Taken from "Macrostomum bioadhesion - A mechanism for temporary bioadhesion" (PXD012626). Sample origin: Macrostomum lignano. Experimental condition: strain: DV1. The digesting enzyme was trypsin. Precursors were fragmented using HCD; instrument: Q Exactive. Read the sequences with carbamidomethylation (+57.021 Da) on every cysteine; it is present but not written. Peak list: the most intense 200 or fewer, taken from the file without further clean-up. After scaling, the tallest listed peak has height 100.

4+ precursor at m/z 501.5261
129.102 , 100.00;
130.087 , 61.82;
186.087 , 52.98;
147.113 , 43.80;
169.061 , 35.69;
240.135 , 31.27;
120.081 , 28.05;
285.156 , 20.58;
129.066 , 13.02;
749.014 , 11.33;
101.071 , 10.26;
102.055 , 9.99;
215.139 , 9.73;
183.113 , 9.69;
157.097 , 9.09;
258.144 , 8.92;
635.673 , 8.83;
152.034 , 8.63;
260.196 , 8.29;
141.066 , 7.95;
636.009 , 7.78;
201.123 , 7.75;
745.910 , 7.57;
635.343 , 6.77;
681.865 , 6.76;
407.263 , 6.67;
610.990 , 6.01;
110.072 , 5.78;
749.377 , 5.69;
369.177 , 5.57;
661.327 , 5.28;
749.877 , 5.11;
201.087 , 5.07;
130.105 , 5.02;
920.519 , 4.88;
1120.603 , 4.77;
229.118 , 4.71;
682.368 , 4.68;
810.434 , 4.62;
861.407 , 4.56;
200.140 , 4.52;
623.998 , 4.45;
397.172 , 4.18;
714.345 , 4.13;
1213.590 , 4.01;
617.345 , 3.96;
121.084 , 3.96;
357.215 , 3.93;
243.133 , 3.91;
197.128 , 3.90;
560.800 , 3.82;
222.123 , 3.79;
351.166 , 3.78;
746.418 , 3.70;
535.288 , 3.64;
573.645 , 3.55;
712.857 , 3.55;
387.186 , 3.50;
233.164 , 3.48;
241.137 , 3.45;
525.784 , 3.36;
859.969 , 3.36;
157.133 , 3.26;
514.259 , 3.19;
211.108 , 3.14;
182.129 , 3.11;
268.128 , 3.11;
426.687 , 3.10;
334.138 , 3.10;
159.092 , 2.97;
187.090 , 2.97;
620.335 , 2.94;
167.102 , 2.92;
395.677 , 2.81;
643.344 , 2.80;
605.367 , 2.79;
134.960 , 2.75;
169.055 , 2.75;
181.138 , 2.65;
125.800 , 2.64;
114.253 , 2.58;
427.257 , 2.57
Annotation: 147.113: y_1+; 260.196: y_2+; 407.263: y_3+; 920.519: y_7+; 1120.603: y_9+; 560.800: y_9++; 617.345: y_10++; 681.865: y_11++; 745.910: y_12++; 810.434: y_13++; 859.969: y_14++; 573.645: y_14+++; 635.343: y_16+++; 157.097: b_2+; 285.156: b_3+; 130.087: y_1-NH3+; 268.128: b_3-NH3+; 129.102: a_2+; 186.087: internal-GQ; 201.087: internal-AE; 201.123: internal-VE-CO; 211.108: internal-VE-H2O; 215.139: internal-EL-CO; 229.118: internal-VE; 240.135: internal-EK-H2O; 243.133: internal-EL; 258.144: internal-EK; 357.215: internal-VEK; 369.177: internal-EKE-H2O; 387.186: internal-EKE; 427.257: internal-LAEL; 514.259: internal-LERD; 101.071: immonium Q; 102.055: immonium E; 120.081: immonium F; 121.084: immonium F iso1; 130.105: a_2+ iso1; 187.090: internal-GQ iso1; 241.137: internal-EK-H2O iso1; 635.673: y_16+++ iso1; 636.009: y_16+++ iso2; 682.368: y_11++ iso1; 746.418: y_12++ iso1
Possible peptides: {"VGQVEKELAELERDFIK": "high, 99%"}
Modifications: none; Theoretical neutral mass: 2002.0735 Da; Precursor mass error: +0.9 ppm; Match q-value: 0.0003; Precursor neutral mass: 2002.075 Da; Order taken from the database: A9-E10, L11-D14